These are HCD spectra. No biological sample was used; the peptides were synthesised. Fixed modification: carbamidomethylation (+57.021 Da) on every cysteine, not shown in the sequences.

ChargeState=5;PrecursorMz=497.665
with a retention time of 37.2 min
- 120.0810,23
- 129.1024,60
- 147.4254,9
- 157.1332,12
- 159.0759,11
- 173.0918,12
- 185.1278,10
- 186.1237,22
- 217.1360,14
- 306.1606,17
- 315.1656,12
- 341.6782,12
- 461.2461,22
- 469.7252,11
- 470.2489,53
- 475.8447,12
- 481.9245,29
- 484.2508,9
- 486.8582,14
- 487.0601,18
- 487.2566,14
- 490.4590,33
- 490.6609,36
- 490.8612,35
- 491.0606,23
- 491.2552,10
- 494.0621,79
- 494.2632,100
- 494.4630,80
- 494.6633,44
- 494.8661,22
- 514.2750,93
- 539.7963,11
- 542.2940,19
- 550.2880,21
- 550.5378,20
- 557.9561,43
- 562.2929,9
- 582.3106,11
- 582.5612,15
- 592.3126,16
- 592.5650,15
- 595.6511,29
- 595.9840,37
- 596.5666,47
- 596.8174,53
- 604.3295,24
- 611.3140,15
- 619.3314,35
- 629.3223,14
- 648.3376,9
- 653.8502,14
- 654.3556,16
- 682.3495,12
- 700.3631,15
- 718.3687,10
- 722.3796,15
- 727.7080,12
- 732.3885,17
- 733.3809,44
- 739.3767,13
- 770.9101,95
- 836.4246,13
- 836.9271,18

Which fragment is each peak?
precursor-NH3 5+ = 494.2632, y13 2+ = 770.9101, y13 3+ = 514.2750, precursor-NH3 5+ M+1 = 494.4630, precursor-H2O 5+ = 494.0621, y1-H2O = 129.1024, y20 3+ = 733.3809, precursor-NH3 5+ M+2 = 494.6633, y14 3+ = 557.9561, y15 3+ M+1 = 595.9840, y16 3+ = 619.3314, y15 3+ = 595.6511, y12 3+ = 481.9245, y5 = 604.3295, imm F = 120.0810, internal-GK = 186.1237, precursor-NH3 5+ M+3 = 494.8661, b6 = 542.2940, y14 2+ M+1 = 836.9271, b7-H2O 2+ = 306.1606, y6 = 732.3885, y11 2+ M+1 = 654.3556, b8 = 700.3631, y12 2+ = 722.3796, b7-H2O = 611.3140, b7 = 629.3223, y11 2+ = 653.8502, b15 2+ = 739.3767, y14 2+ = 836.4246, b8-H2O = 682.3495, b8-H2O 2+ = 341.6782, internal-AL-CO = 157.1332, b7 2+ = 315.1656, y9 2+ = 539.7963, b2 = 159.0759, internal-AL = 185.1278, y17 3+ = 648.3376

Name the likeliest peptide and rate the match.
TGKPTGSALMPHIDAFKQSLQEK [99%]

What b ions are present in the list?
b2, b6, b7, b8 and b15.

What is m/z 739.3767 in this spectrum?
Peak at m/z 739.3767, assigned b15 2+: the first 15 residues (TGKPTGSALMPHIDA), charge 2+.

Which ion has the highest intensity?
The peak at m/z 494.2632 is assigned to precursor-NH3 5+, which represents the whole peptide after loss of ammonia.

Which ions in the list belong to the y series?
y5, y6, y9, y11, y12, y13, y14, y15, y16, y17 and y20.